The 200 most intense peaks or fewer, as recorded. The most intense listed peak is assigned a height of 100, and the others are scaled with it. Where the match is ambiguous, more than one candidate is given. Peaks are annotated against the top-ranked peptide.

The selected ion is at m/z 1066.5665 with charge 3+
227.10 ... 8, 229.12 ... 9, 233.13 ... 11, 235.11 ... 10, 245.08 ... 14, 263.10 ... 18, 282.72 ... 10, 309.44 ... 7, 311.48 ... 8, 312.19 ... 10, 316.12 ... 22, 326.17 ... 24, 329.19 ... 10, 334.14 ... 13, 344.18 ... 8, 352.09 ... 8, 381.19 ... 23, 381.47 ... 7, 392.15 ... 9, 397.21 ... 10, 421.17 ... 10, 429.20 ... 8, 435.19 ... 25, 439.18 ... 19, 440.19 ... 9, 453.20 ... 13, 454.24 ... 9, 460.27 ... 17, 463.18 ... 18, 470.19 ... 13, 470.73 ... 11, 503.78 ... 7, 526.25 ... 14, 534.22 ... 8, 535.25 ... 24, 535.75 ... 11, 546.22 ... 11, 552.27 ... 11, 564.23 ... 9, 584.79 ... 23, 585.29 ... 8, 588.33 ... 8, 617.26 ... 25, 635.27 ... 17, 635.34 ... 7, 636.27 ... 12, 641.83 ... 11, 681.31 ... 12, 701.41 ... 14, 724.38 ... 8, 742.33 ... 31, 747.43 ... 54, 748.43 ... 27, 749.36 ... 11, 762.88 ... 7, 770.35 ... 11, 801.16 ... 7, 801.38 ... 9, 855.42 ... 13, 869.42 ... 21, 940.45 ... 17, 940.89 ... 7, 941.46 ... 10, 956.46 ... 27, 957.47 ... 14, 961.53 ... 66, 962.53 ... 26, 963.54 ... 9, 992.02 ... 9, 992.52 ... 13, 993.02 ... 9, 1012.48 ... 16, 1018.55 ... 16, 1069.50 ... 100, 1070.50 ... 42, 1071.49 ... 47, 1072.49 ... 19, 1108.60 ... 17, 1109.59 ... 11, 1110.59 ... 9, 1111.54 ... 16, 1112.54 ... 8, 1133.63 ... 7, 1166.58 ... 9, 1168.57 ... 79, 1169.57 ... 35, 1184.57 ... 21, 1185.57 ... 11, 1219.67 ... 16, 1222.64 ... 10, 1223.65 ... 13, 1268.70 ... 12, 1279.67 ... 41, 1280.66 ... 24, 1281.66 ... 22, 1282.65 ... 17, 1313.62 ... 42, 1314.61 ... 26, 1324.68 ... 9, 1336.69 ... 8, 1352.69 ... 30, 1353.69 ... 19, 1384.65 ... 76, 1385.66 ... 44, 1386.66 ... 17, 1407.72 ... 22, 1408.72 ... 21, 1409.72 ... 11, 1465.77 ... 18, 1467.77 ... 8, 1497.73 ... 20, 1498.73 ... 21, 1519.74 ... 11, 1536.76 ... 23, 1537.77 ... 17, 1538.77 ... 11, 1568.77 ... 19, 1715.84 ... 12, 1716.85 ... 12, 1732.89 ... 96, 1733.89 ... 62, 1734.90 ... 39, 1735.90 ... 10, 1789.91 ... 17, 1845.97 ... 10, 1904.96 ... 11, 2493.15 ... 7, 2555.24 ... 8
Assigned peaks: 229.12 [EV internal], 326.17 [PVE internal], 381.19 [b3+], 429.20 [EVAE internal], 460.27 [y3+], 470.73 [b8++], 526.25 [b9-H2O++], 535.25 [b9++], 535.75 [b9++ 13C], 584.79 [b10++], 585.29 [b10++ 13C], 588.33 [y4+], 701.41 [y5+], 724.38 [b13-H2O++], 770.35 [b6+], 869.42 [b7+], 940.45 [b8+], 941.46 [b8+ 13C], 961.53 [y7+], 962.53 [y7+ 13C], 963.54 [y7+ 13C2], 1069.50 [b9+], 1070.50 [b9+ 13C], 1108.60 [y8+], 1109.59 [y8+ 13C], 1110.59 [y8+ 13C2], 1168.57 [b10+], 1169.57 [b10+ 13C], 1222.64 [y9+], 1223.65 [y9+ 13C], 1279.67 [y10+], 1352.69 [b12+], 1353.69 [b12+ 13C], 1407.72 [y11+], 1408.72 [y11+ 13C], 1409.72 [y11+ 13C2], 1465.77 [b13+], 1519.74 [y12-NH3+], 1536.76 [y12+], 1537.77 [y12+ 13C], 1538.77 [y12+ 13C2], 1715.84 [y14-NH3+], 1716.85 [y14-NH3+ 13C], 1732.89 [y14+], 1733.89 [y14+ 13C], 1734.90 [y14+ 13C2], 1735.90 [y14+ 13C3], 1845.97 [y15+]
Suggested sequence: SVH[Carbamidomethyl]PYEVAEVIALPVEQGNFPYLQWVR (0.55); or [Carbamidomethyl]-SVHPYEVAEVIALPVEQGNFPYLQWVR (0.15)
The site of the modification is ambiguous.
Measured neutral mass: 3196.678 Da

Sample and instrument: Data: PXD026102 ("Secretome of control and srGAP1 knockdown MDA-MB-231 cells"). Sample origin: Homo sapiens. Conditions of this sample: strain: MDA-MB-231; material: conditioned medium (secretome); health: breast cancer; time: 48 h conditioning. Protease used: trypsin. Analysis was carried out on Q Exactive HF.